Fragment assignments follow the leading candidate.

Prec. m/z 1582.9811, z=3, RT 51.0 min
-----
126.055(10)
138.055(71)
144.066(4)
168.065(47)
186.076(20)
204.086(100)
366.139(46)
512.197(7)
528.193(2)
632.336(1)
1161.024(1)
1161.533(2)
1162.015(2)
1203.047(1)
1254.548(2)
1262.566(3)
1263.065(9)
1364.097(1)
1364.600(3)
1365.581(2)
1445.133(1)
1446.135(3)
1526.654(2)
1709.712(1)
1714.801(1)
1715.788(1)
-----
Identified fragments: none
Peptide candidates: unknown
Observed mass: 4745.921 Da

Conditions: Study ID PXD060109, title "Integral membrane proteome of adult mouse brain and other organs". Species sampled: Mus musculus. The sample: genotype: wild type; material: bladder; extract: integral membrane fraction (carbonate-extracted); time: adult. Digestion enzyme: trypsin.